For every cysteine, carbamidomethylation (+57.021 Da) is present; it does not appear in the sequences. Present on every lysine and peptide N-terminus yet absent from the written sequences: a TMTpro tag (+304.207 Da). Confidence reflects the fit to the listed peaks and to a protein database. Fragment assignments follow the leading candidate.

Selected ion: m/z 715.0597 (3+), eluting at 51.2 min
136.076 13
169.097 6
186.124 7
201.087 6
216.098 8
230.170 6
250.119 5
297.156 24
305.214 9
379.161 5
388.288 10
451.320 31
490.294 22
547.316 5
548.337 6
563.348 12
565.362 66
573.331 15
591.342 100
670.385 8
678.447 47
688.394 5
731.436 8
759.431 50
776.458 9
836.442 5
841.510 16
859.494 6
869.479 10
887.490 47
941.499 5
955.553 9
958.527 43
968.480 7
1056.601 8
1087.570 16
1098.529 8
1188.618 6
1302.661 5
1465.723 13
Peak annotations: 451.32 y1, 565.36 y2, 678.45 y3, 841.51 y4, 955.55 y5, 1056.60 y6, 490.29 b2, 591.34 b3, 688.39 b4, 759.43 b5, 887.49 b6, 958.53 b7, 1087.57 b8, 1188.62 b9, 1302.66 b10, 1465.72 b11, 548.34 y2-NH3, 573.33 b3-H2O, 670.39 b4-H2O, 869.48 b6-H2O, 941.50 b7-NH3, 563.35 a3, 731.44 a5, 859.49 a6, 169.10 internal-PA, 201.09 internal-AE, 216.10 internal-TN, 297.16 internal-PAQ, 379.16 internal-TNY, 136.08 imm(Y), 305.21 tag ion
Suggested sequence: GQTPAQAETNYLNK
Chance of being right: 99%
Modifications: only the fixed ones | Elemental formula: C81[13C]14H153N21[15N]4O30 | Calculated mass: 2142.1566 Da | Backbone bonds with an ion: 12 of 13

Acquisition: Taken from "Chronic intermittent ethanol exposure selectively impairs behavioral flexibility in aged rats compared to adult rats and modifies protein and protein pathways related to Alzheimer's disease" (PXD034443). Taxon: Rattus norvegicus. The sample: material: hippocampus; time: young adult (8 weeks old at start); tmt mix: ethanol gavage and water gavage rats; fraction: 24. Digestion enzyme: trypsin. Recorded on Q Exactive HF.